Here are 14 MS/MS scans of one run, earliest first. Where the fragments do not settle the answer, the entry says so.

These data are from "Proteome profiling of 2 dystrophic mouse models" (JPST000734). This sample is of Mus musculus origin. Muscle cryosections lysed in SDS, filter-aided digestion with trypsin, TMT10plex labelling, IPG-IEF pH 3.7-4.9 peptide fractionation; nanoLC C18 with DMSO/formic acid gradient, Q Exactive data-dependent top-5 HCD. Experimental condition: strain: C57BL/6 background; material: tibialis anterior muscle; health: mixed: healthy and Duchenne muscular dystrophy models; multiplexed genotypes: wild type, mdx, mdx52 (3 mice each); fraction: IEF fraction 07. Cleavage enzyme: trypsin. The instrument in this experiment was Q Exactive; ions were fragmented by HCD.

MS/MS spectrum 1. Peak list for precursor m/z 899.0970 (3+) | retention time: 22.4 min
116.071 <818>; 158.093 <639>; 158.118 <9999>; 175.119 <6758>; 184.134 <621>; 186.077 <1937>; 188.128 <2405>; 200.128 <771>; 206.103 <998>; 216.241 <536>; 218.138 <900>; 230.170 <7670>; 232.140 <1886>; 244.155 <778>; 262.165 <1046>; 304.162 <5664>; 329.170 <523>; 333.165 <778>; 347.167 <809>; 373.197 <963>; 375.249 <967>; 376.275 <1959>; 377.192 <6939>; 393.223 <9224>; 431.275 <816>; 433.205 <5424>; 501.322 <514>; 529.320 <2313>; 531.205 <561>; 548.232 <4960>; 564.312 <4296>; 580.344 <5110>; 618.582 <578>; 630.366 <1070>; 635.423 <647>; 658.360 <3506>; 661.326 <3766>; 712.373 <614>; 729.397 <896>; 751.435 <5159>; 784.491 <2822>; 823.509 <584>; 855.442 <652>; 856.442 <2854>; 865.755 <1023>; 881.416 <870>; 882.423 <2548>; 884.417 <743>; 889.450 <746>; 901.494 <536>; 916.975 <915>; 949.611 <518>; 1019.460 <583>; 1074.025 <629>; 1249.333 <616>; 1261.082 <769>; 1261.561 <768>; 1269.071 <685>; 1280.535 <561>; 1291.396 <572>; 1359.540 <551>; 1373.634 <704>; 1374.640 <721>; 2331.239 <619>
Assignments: 175.12 -> y1 | 304.16 -> y2 | 433.21 -> y3 | 548.23 -> y4 | 661.33 -> y9^2 | 529.32 -> b2 | 658.36 -> b3 | 729.40 -> b4 | 1373.63 -> b10 | 1074.03 -> b15^2 | 158.09 -> y1-NH3 | 531.21 -> y4-NH3 | 712.37 -> b4-NH3 | 501.32 -> a2 | 630.37 -> a3 | 230.17 -> intact tag | 1374.64 -> b10 iso1
Plausible peptides:
1) [TMT6plex]-AK[Succinyl]EANQGTEDTK[TMT6plex]AEDDEER at M+1: very low

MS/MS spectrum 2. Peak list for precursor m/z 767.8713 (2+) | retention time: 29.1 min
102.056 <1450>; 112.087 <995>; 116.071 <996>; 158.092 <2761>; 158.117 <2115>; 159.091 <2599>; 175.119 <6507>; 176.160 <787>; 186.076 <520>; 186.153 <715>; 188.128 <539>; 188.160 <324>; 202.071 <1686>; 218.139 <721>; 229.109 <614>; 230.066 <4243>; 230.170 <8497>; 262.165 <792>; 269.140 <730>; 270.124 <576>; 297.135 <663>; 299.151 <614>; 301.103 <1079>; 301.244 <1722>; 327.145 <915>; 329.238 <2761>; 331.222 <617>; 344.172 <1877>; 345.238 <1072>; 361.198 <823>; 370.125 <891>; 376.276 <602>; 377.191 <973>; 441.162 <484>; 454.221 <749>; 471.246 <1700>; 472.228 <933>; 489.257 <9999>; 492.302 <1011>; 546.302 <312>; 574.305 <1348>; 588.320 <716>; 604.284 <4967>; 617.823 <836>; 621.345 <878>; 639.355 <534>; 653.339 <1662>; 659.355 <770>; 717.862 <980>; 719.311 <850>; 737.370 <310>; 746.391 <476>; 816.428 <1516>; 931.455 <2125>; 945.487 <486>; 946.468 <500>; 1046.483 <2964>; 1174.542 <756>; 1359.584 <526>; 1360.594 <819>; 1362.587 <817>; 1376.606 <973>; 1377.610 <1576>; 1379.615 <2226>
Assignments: 175.12 -> y1 | 361.20 -> y2 | 489.26 -> y3 | 604.28 -> y4 | 719.31 -> y5 | 588.32 -> b4 | 816.43 -> b5 | 931.46 -> b6 | 1046.48 -> b7 | 1174.54 -> b8 | 158.09 -> y1-NH3 | 344.17 -> y2-NH3 | 471.25 -> y3-H2O | 472.23 -> y3-NH3 | 102.06 -> E immonium | 112.09 -> R-NH3 immonium | 159.09 -> W immonium | 230.17 -> intact tag
Plausible peptides:
1) [TMT6plex]-EASAK[Succinyl]DDQWR: fairly high
Molecular formula: C62[13C]4H100N17[15N]O24; Mass error: +1.2 ppm; Protein: Myomesin-1 (Myom1, Q62234); Residues the ladder does not order: E1-A4

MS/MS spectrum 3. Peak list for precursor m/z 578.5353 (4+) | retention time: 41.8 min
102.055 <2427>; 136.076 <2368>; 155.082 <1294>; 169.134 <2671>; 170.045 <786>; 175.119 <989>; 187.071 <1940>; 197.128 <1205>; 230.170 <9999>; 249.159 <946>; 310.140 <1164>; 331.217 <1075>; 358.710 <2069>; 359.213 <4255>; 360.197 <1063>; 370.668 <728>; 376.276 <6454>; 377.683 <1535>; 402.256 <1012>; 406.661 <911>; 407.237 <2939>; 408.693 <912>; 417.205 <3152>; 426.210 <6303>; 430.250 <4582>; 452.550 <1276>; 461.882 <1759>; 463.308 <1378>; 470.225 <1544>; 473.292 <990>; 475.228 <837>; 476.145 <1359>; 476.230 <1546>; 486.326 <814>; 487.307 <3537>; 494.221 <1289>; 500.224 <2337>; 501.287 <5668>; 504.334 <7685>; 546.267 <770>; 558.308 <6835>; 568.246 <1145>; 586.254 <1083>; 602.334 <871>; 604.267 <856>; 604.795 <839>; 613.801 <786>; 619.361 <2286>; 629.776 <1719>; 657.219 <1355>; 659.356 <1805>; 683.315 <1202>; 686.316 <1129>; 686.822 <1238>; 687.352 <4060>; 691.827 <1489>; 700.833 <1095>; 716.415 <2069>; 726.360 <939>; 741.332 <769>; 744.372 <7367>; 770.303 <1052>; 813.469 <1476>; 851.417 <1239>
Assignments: 376.28 -> y1 | 504.33 -> y2 | 619.36 -> y3 | 716.42 -> y4 | 358.71 -> y4^2 | 813.47 -> y5 | 407.24 -> y5^2 | 629.78 -> y8^2 | 686.32 -> y9^2 | 359.21 -> b1 | 430.25 -> b2 | 501.29 -> b3 | 558.31 -> b4 | 687.35 -> b5 | 744.37 -> b6 | 486.33 -> y2-H2O | 487.31 -> y2-NH3 | 602.33 -> y3-NH3 | 726.36 -> b6-H2O | 331.22 -> a1 | 402.26 -> a2 | 473.29 -> a3 | 659.36 -> a5 | 155.08 -> internal GP | 169.13 -> internal PV-CO | 187.07 -> internal GE | 197.13 -> internal PV | 310.14 -> internal PPD | 102.06 -> E immonium | 136.08 -> Y immonium | 230.17 -> intact tag | 686.82 -> y9^2 iso1
Plausible peptides:
1) [TMT6plex]-EAAGEGPVLYEDPPDQK[TMT6plex] and a calcium ion in place of two protons (+37.947 Da), position not fixed by the fragments: fairly high
Protein: DNA repair nuclease/redox regulator APEX1 (Apex1, P28352)

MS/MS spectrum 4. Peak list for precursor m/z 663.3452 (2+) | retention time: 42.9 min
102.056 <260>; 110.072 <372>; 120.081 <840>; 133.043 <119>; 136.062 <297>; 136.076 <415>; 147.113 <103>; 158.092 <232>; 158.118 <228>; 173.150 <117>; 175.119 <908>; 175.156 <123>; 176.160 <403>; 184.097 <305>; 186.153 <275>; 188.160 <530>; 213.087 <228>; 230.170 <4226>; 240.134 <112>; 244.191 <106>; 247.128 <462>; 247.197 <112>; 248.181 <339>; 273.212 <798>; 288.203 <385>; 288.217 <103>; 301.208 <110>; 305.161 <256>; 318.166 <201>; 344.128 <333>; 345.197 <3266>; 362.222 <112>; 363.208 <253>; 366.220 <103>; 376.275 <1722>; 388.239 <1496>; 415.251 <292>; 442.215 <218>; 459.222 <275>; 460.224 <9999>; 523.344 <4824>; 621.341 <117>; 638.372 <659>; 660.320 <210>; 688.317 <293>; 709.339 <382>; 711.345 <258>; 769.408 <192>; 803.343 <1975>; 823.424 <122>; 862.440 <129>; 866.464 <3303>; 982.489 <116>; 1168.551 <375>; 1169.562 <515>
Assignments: 376.28 -> y1 | 523.34 -> y2 | 638.37 -> y3 | 769.41 -> y4 | 866.46 -> y5 | 345.20 -> b1 | 460.22 -> b2 | 688.32 -> b4 | 803.34 -> b5 | 621.34 -> y3-NH3 | 442.22 -> b2-H2O | 660.32 -> a4 | 213.09 -> internal DP | 344.13 -> internal DPM | 120.08 -> F immonium | 230.17 -> intact tag
Plausible peptides:
1) [TMT6plex]-DDPMDFK[TMT6plex]: high
Molecular formula: C53[13C]8H94N10[15N]2O18S; Mass error: +1.5 ppm; Protein: Collagen alpha-1(III) chain (Col3a1, P08121); Residues the ladder does not order: none

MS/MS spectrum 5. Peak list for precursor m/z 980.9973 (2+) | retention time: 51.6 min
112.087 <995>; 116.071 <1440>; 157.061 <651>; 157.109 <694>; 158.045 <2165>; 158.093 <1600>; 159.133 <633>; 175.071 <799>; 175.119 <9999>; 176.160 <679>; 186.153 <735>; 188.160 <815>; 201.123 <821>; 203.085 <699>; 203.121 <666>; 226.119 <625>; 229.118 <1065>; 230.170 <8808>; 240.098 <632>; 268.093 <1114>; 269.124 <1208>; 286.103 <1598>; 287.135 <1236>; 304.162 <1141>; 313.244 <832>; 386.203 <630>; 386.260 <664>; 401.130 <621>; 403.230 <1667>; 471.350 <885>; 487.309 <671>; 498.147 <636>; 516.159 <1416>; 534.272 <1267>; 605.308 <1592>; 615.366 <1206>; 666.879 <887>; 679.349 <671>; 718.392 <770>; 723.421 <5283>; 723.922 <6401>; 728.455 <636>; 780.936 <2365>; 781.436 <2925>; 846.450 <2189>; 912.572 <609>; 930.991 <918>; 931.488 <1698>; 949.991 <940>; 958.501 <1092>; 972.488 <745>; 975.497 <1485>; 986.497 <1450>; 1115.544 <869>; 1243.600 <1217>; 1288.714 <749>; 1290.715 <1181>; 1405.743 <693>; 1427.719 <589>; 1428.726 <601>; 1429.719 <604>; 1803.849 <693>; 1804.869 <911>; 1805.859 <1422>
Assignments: 175.12 -> y1 | 304.16 -> y2 | 403.23 -> y3 | 534.27 -> y4 | 605.31 -> y5 | 718.39 -> y6 | 846.45 -> y7 | 975.50 -> y8 | 986.50 -> b6 | 1115.54 -> b7 | 1243.60 -> b8 | 1427.72 -> b10 | 157.11 -> y1-H2O | 158.09 -> y1-NH3 | 287.14 -> y2-NH3 | 386.20 -> y3-NH3 | 958.50 -> a6 | 972.49 -> precursor-NH3^2 | 112.09 -> R-NH3 immonium | 230.17 -> intact tag | 1428.73 -> b10 iso1 | 1429.72 -> b10 iso2
Plausible peptides:
1) [TMT6plex]-GQDDLK[Succinyl]EQLAMVER: fairly high
Molecular formula: C79[13C]4H138N21[15N]O30S; Mass error: +1.3 ppm; Protein: Myosin-4 (Myh4, Q5SX39); Residues the ladder does not order: G1-K6

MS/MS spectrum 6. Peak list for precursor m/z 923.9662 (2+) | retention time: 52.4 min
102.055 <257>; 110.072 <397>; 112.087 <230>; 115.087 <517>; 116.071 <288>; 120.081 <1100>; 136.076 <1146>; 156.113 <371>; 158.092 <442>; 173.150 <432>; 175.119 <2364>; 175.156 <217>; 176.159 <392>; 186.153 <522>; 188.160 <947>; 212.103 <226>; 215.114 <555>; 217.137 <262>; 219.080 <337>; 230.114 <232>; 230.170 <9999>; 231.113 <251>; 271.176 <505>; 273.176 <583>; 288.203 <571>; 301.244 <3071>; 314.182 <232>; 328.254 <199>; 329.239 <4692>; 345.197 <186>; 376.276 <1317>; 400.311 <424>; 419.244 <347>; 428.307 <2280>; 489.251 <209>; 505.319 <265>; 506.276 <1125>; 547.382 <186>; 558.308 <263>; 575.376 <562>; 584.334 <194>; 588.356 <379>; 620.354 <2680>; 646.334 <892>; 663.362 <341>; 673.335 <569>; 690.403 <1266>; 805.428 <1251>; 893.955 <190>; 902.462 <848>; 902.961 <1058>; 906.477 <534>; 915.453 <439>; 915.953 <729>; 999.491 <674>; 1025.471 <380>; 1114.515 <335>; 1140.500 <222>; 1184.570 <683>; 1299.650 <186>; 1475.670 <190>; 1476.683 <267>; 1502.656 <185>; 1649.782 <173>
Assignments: 175.12 -> y1 | 288.20 -> y2 | 419.24 -> y3 | 506.28 -> y4 | 329.24 -> b1 | 428.31 -> b2 | 575.38 -> b3 | 690.40 -> b4 | 805.43 -> b5 | 906.48 -> b6 | 1184.57 -> b8 | 158.09 -> y1-NH3 | 271.18 -> y2-NH3 | 489.25 -> y4-NH3 | 301.24 -> a1 | 400.31 -> a2 | 547.38 -> a3 | 219.08 -> internal SM | 112.09 -> R-NH3 immonium | 120.08 -> F immonium | 136.08 -> Y immonium | 230.17 -> intact tag
Plausible peptides:
1) [TMT6plex]-VVFDDTYDRSMLR at M+1: fairly high
Molecular formula: C78[13C]4H129N20[15N]O25S; Protein: Carbonic anhydrase 3 (Ca3, P16015); Residues the ladder does not order: Y7-D8

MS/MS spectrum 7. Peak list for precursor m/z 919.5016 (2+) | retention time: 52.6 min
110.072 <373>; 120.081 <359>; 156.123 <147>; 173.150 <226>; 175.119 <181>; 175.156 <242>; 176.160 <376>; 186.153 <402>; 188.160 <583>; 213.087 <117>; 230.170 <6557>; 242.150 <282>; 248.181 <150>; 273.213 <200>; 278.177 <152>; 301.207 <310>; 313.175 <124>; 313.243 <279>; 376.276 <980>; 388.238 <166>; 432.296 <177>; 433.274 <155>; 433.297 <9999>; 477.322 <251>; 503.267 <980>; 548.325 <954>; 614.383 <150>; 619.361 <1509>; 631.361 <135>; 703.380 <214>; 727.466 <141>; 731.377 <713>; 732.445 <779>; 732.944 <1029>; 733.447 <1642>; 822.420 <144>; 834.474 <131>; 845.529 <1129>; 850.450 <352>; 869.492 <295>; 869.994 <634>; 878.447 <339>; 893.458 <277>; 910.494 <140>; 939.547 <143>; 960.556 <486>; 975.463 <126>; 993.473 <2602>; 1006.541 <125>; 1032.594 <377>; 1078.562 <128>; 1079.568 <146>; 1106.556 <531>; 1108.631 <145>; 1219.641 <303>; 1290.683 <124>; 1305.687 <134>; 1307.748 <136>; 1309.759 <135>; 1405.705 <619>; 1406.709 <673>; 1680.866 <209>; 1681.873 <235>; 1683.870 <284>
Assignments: 376.28 -> y1 | 433.30 -> y2 | 548.33 -> y3 | 619.36 -> y4 | 732.45 -> y5 | 845.53 -> y6 | 960.56 -> y7 | 301.21 -> b1 | 388.24 -> b2 | 503.27 -> b3 | 731.38 -> b4 | 878.45 -> b5 | 993.47 -> b6 | 1106.56 -> b7 | 1219.64 -> b8 | 1290.68 -> b9 | 1405.71 -> b10 | 975.46 -> b6-H2O | 273.21 -> a1 | 703.38 -> a4 | 850.45 -> a5 | 1078.56 -> a7 | 910.49 -> precursor-H2O^2 | 120.08 -> F immonium | 230.17 -> intact tag | 1079.57 -> a7 iso1 | 1406.71 -> b10 iso1
Plausible peptides:
1) [TMT6plex]-ASDK[Succinyl]FDIIADGK[TMT6plex]: fairly high
Molecular formula: C76[13C]8H134N16[15N]2O27; Mass error: +0.6 ppm; Protein: Titin (Ttn, A2ASS6); Residues the ladder does not order: none

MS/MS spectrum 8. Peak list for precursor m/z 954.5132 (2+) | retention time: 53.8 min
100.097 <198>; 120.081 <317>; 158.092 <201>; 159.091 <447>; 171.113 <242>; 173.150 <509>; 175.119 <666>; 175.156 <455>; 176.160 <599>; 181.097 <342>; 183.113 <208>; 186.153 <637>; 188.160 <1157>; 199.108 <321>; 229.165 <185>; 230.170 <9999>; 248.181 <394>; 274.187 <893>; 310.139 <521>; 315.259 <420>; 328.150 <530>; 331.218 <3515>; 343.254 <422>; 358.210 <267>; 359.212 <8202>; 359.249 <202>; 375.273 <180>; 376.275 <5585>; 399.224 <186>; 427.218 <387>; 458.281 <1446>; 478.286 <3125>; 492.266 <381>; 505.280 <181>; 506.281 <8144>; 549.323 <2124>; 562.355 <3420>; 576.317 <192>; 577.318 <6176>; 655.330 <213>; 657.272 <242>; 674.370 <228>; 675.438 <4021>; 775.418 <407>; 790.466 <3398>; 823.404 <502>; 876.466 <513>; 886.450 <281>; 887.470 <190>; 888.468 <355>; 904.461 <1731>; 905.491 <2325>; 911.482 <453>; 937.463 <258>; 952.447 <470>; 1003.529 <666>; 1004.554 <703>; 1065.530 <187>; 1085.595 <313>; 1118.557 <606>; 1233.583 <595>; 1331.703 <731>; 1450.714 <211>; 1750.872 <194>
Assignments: 376.28 -> y1 | 562.36 -> y2 | 675.44 -> y3 | 790.47 -> y4 | 905.49 -> y5 | 1004.55 -> y6 | 1331.70 -> y9 | 359.21 -> b1 | 506.28 -> b2 | 577.32 -> b3 | 674.37 -> b4 | 775.42 -> b5 | 904.46 -> b6 | 1003.53 -> b7 | 1118.56 -> b8 | 1233.58 -> b9 | 359.25 -> y1-NH3 | 888.47 -> y5-NH3 | 886.45 -> b6-H2O | 331.22 -> a1 | 478.29 -> a2 | 549.32 -> a3 | 876.47 -> a6 | 171.11 -> internal PT-CO | 181.10 -> internal PT-H2O | 199.11 -> internal PT | 310.14 -> internal PTE-H2O | 328.15 -> internal PTE | 427.22 -> internal PTEV | 657.27 -> internal PTEVN[Deamidated]D | 120.08 -> F immonium | 159.09 -> W immonium | 230.17 -> intact tag
Plausible peptides:
1) [TMT6plex]-EFAPTEVN[Deamidated]DIWK[TMT6plex]: high
Molecular formula: C83[13C]8H136N16[15N]2O26; Mass error: +1.9 ppm; Protein: Kelch-like protein 41 (Klhl41, A2AUC9); Residues the ladder does not order: none

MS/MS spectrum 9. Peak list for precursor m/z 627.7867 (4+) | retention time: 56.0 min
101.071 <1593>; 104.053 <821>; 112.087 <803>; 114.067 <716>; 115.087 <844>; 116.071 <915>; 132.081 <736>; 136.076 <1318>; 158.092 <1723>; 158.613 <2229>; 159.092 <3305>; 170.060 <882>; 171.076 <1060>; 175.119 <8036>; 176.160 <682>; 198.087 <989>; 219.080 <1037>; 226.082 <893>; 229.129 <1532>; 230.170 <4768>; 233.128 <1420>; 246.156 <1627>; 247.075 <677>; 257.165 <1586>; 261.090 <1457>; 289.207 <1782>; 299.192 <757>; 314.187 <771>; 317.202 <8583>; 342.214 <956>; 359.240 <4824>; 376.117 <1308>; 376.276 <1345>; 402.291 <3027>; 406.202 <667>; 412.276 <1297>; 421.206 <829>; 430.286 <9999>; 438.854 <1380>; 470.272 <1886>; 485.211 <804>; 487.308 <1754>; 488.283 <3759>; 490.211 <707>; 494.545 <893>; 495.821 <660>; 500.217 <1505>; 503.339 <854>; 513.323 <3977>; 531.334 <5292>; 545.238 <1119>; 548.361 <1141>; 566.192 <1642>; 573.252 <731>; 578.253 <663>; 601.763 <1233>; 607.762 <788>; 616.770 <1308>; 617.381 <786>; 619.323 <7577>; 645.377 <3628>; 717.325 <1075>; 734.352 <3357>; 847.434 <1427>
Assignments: none made
Plausible peptides: none found

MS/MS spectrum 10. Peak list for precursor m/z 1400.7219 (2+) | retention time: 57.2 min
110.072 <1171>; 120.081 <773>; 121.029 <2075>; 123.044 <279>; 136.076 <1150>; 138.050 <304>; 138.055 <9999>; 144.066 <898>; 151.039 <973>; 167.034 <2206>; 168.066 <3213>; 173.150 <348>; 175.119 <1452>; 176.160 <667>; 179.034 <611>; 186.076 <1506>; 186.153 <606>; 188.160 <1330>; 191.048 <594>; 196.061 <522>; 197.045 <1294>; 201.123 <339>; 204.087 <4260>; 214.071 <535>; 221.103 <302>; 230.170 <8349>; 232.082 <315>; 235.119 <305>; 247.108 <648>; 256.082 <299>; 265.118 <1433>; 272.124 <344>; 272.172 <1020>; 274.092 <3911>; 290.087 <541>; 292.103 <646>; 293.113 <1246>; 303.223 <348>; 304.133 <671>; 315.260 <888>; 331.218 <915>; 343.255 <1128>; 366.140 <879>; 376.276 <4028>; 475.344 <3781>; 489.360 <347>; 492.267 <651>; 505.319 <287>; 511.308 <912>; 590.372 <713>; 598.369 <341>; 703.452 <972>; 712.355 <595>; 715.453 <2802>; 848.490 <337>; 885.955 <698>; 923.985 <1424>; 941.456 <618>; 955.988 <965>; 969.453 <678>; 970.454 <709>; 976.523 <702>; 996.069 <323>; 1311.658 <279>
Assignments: 376.28 -> y1 | 475.34 -> y2 | 590.37 -> y3 | 703.45 -> y4 | 331.22 -> b1 | 712.36 -> b3 | 969.45 -> b5 | 303.22 -> a1 | 941.46 -> a5 | 136.08 -> Y immonium | 230.17 -> intact tag | 970.45 -> b5 iso1
Plausible peptides:
1) [TMT6plex]-TYW[Dioxidation]QELIDLNTGESADIDVK[TMT6plex]: low

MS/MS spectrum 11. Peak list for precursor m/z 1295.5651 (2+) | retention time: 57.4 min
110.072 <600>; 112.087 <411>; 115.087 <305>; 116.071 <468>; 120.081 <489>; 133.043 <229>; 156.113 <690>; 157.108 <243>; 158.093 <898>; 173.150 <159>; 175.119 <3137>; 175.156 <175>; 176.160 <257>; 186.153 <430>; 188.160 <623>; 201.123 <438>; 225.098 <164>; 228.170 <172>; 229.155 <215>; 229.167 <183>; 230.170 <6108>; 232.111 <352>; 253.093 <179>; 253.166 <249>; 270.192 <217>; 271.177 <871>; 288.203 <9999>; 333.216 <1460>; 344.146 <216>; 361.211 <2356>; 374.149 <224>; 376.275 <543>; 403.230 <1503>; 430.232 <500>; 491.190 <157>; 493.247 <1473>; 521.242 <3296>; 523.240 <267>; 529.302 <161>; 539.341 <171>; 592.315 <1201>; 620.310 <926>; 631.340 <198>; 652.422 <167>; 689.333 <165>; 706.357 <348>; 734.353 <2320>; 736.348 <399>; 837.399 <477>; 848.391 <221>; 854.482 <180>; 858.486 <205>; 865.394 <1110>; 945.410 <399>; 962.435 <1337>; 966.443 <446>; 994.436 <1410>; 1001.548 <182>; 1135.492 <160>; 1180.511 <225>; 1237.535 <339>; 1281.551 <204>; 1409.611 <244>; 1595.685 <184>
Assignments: 175.12 -> y1 | 288.20 -> y2 | 403.23 -> y3 | 631.34 -> y5 | 848.39 -> y7 | 962.44 -> y8 | 1281.55 -> y11 | 1409.61 -> y13 | 1595.69 -> y14 | 361.21 -> b1 | 521.24 -> b2 | 620.31 -> b3 | 734.35 -> b4 | 865.39 -> b5 | 994.44 -> b6 | 1180.51 -> b7 | 1237.54 -> b8 | 157.11 -> y1-H2O | 158.09 -> y1-NH3 | 270.19 -> y2-H2O | 271.18 -> y2-NH3 | 945.41 -> y8-NH3 | 333.22 -> a1 | 493.25 -> a2 | 592.32 -> a3 | 706.36 -> a4 | 837.40 -> a5 | 966.44 -> a6 | 344.15 -> internal LDD | 374.15 -> internal C[Carbamidomethyl]VN | 112.09 -> R-NH3 immonium | 120.08 -> F immonium | 133.04 -> C(cam) immonium | 230.17 -> intact tag
Plausible peptides:
1) [TMT6plex]-MC[Carbamidomethyl]VNMEWGAFGDNGC[Carbamidomethyl]LDDLR at M+1: high
Molecular formula: C105[13C]4H166N29[15N]O35S4; Protein: Hexokinase-2 (Hk2, O08528); Residues the ladder does not order: F10-D12, G14-C15, L16-D17

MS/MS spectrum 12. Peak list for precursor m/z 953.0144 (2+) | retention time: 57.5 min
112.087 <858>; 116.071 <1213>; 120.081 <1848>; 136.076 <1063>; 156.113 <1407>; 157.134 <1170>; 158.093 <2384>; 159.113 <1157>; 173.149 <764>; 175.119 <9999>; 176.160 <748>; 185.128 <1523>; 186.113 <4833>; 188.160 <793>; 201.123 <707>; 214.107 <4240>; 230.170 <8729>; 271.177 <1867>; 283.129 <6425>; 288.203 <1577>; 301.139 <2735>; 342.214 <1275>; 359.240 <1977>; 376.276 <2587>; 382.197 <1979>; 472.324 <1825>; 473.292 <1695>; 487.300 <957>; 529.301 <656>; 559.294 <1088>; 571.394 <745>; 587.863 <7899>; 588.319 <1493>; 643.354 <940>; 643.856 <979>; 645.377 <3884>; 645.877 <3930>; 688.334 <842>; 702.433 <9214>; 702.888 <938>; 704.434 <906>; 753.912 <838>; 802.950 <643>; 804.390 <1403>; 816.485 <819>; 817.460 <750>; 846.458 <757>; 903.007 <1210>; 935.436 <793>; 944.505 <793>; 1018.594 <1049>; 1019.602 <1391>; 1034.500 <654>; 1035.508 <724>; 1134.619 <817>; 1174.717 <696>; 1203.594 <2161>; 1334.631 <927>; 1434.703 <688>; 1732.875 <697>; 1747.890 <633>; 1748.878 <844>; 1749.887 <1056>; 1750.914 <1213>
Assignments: 175.12 -> y1 | 288.20 -> y2 | 359.24 -> y3 | 472.32 -> y4 | 571.39 -> y5 | 702.43 -> y6 | 817.46 -> y7 | 1203.59 -> b8 | 1334.63 -> b9 | 158.09 -> y1-NH3 | 271.18 -> y2-NH3 | 342.21 -> y3-NH3 | 944.51 -> precursor-NH3^2 | 112.09 -> R-NH3 immonium | 230.17 -> intact tag
Plausible peptides:
1) [TMT6plex]-LSVTDDK[Succinyl]DMVLALR: fairly high
Molecular formula: C79[13C]4H142N19[15N]O28S; Mass error: +0.8 ppm; Protein: Nebulin (Neb, A0A571BF58); Residues the ladder does not order: L1-K7

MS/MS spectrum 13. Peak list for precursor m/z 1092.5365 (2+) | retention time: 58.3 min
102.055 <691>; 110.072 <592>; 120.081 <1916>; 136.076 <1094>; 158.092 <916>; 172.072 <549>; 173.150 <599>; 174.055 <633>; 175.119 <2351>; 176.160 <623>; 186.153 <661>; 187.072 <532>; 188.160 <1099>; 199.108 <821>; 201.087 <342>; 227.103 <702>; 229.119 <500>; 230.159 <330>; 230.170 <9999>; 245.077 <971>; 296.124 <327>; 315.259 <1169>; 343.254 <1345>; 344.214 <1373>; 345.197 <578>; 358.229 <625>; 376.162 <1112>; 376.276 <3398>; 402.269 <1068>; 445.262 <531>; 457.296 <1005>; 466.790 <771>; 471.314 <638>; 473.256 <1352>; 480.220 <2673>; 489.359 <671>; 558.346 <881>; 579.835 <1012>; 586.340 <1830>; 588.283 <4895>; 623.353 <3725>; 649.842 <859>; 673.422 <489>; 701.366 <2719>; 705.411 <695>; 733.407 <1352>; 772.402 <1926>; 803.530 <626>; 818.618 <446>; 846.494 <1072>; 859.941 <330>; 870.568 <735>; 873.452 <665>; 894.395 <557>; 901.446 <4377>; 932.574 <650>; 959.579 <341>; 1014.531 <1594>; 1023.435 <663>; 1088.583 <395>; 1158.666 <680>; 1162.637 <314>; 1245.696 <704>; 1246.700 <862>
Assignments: 175.12 -> y1 | 480.22 -> y3 | 894.40 -> y7 | 1023.44 -> y8 | 343.25 -> b1 | 457.30 -> b2 | 586.34 -> b3 | 733.41 -> b4 | 846.49 -> b5 | 959.58 -> b6 | 158.09 -> y1-NH3 | 376.16 -> y2-NH3 | 315.26 -> a1 | 558.35 -> a3 | 705.41 -> a4 | 102.06 -> E immonium | 120.08 -> F immonium | 230.17 -> intact tag
Plausible peptides:
1) [TMT6plex]-LNEFLLSDEIGEDSW[Dioxidation]R: fairly high
Molecular formula: C93[13C]4H147N22[15N]O34; Mass error: -0.0 ppm; Protein: ATP-binding cassette sub-family C member 9 (Abcc9, P70170); Residues the ladder does not order: S7-D8, I10-D13, S14-W15

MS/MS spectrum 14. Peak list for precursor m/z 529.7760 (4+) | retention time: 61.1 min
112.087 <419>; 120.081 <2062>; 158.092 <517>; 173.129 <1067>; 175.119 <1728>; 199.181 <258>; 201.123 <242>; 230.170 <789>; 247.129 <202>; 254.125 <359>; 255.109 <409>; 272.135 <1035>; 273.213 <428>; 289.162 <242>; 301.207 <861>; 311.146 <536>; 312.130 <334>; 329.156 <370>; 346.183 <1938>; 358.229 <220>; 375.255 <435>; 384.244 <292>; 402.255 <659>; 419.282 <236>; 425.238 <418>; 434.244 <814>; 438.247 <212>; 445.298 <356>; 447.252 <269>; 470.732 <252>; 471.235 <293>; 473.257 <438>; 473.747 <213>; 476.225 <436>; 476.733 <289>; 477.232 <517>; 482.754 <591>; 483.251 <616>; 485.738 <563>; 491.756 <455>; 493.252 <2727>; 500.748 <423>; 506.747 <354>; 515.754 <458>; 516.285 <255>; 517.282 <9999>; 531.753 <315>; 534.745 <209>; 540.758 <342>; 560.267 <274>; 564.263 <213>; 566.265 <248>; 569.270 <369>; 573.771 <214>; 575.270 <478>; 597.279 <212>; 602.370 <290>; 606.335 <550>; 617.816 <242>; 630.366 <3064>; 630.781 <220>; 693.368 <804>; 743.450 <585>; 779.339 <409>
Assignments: 175.12 -> y1 | 289.16 -> y2 | 346.18 -> y3 | 493.25 -> y4 | 247.13 -> y4^2 | 606.34 -> y5 | 693.37 -> y6 | 630.78 -> y11^2 | 301.21 -> b1 | 402.26 -> b2 | 517.28 -> b3 | 630.37 -> b4 | 743.45 -> b5 | 158.09 -> y1-NH3 | 272.14 -> y2-NH3 | 329.16 -> y3-NH3 | 476.23 -> y4-NH3 | 564.26 -> y10-H2O^2 | 384.24 -> b2-H2O | 273.21 -> a1 | 602.37 -> a4 | 173.13 -> internal SL-CO | 201.12 -> internal SL | 112.09 -> R-NH3 immonium | 120.08 -> F immonium | 230.17 -> intact tag
Plausible peptides:
1) [TMT6plex]-ATDLLLDDSLVSLFGNR with a calcium ion in place of two protons (+37.947 Da) (unlocalised): fairly high
Protein: Peroxiredoxin-5, mitochondrial (Prdx5, P99029)